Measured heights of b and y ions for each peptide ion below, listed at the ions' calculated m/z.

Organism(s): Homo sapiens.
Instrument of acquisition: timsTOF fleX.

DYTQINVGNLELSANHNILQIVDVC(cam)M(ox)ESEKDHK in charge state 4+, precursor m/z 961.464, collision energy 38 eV
380.145;917 "b3",
508.204;976 "b4",
621.288;952 "b5",
735.331;607 "b6",
743.368;655 "y6",
803.366;738 "y13++",
834.399;524 "b7",
867.395;595 "y14++",
1019.446;476 "y8",
1037.501;1000 "y17++",
1198.570;452 "y20++",
1242.086;286 "y21++",
1298.628;381 "y22++"

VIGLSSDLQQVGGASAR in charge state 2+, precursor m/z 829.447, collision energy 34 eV
270.181;932 "b3",
383.265;250 "b4",
404.225;114 "y4",
470.297;693 "b5",
518.268;943 "y6",
557.329;125 "b6",
617.337;523 "y7",
672.356;398 "b7",
745.395;557 "y8",
785.440;489 "b8",
873.454;1000 "y9",
913.499;580 "b9",
986.538;455 "y10",
1041.557;614 "b10",
1101.565;989 "y11",
1140.626;284 "b11",
1188.597;114 "y12",
1275.629;409 "y13",
1325.706;614 "b14",
1388.713;545 "y14",
1412.738;705 "b15",
1445.734;852 "y15"

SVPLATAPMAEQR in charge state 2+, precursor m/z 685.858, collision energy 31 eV
284.160;576 "b3",
468.282;413 "b5",
503.257;424 "y4",
569.329;870 "b6",
634.298;196 "y5",
640.366;609 "b7",
731.350;674 "y6",
802.388;630 "y7",
903.435;957 "y8",
974.472;1000 "y9",
1087.556;457 "y10",
1184.609;261 "y11"

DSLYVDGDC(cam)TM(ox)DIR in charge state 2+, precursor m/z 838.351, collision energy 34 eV
316.150;882 "b3",
479.214;847 "b4",
550.265;447 "y4",
578.282;365 "b5",
651.313;718 "y5",
693.309;600 "b6",
811.344;682 "y6",
865.357;271 "b8",
926.371;518 "y7",
983.392;682 "y8",
1098.419;1000 "y9",
1197.487;553 "y10",
1273.471;106 "b11",
1360.551;518 "y11",
1388.498;106 "b12"

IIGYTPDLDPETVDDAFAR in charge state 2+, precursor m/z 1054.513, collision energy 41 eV
227.175;718 "b2",
246.156;324 "y2",
284.197;747 "b3",
393.224;761 "y3",
447.260;986 "b4",
464.262;479 "y4",
548.308;901 "b5",
579.289;451 "y5",
645.361;578 "b6",
694.315;465 "y6",
760.388;507 "b7",
873.472;789 "b8",
894.432;803 "y8",
988.499;747 "b9",
1023.474;732 "y9",
1120.527;408 "y10",
1214.594;662 "b11",
1235.554;1000 "y11",
1315.642;268 "b12",
1560.718;423 "y14",
1661.765;972 "y15"

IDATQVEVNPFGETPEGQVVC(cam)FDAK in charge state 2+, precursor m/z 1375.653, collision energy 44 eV
333.177;596 "y3",
480.245;577 "y4",
628.330;87 "b6",
640.276;1000 "y5",
739.344;231 "y6",
757.373;606 "b7",
856.441;404 "b8",
970.484;577 "b9",
1214.605;96 "b11"

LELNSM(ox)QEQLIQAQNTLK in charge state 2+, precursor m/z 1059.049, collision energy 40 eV
603.346;490 "y5",
674.383;784 "y6",
802.442;882 "y7",
832.387;196 "b7",
915.526;726 "y8",
1315.656;1000 "b11"

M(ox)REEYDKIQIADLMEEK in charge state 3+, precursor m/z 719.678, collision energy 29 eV
541.253;458 "b8++",
562.229;287 "b4",
605.282;681 "b9++",
661.824;776 "b10++",
697.343;787 "b11++",
725.292;489 "b5",
764.349;426 "y6",
876.918;1000 "b14++",
941.440;245 "b15++",
948.471;542 "y8",
968.414;404 "b7",
1076.529;255 "y9"

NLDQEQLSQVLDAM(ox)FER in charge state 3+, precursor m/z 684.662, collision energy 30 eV
598.265;147 "y4",
784.329;1000 "y6",
791.383;529 "y13++",
841.405;676 "b7",
897.413;279 "y7",
1124.541;132 "y9"

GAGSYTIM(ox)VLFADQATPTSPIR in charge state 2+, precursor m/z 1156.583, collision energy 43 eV
385.256;302 "y3",
472.288;414 "y4",
537.230;219 "b6",
670.388;988 "y6",
771.436;373 "y7",
797.350;272 "b8",
896.418;396 "b9",
970.532;373 "y9",
1009.502;414 "b10",
1085.559;343 "y10",
1156.571;1000 "b11",
1156.596;615 "y11",
1303.664;53 "y12",
1541.730;172 "b15",
1642.778;130 "b16"